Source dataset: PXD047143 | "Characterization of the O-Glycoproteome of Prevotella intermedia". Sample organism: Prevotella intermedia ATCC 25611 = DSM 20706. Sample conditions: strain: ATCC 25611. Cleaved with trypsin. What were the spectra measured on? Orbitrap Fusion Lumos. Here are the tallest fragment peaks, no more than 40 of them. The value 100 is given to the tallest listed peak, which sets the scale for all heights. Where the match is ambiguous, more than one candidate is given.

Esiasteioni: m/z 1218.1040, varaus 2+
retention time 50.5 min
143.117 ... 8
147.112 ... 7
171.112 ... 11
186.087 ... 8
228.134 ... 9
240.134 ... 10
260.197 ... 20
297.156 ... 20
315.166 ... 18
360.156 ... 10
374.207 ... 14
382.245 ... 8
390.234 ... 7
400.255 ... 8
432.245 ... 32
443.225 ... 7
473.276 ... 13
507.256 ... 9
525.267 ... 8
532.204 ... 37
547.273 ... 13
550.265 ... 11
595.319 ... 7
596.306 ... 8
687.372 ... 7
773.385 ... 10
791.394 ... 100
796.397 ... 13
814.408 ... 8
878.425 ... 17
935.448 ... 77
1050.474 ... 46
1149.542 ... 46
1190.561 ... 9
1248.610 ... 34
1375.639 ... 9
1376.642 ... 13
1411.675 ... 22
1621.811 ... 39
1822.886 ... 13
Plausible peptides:
  GIGSINAGGSPLYVVDGSPFDGDIK (very strong, 99%)
PTMs: none
Formula: C108H167N27O37
Calculated mass: 2434.2016 Da
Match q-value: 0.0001
Observed mass: 2434.193 Da
Order taken from the database: G1-I2, I5-A7, G8-S10, P11-L12, P19-F20, G22-D23
Assigned peaks: y1 = 147.112 | y2 = 260.197 | y4 = 432.245 | y5 = 547.273 | y7 = 791.394 | y8 = 878.425 | y9 = 935.448 | y10 = 1050.474 | y11 = 1149.542 | y12 = 1248.610 | y13 = 1411.675 | y15 = 1621.811 | y18 = 1822.886 | b2 = 171.112 | b3 = 228.134 | b4 = 315.166 | b10 = 814.408 | y7-H2O = 773.385 | b4-H2O = 297.156 | b6-NH3 = 525.267 | b7-H2O = 595.319 | b7-NH3 = 596.306 | b10-H2O = 796.397 | a2 = 143.117 | internal NA = 186.087 | internal PFD = 360.156 | internal PLY = 374.207 | internal PLYV = 473.276 | internal PFDGD = 532.204 | internal PLYVVD = 687.372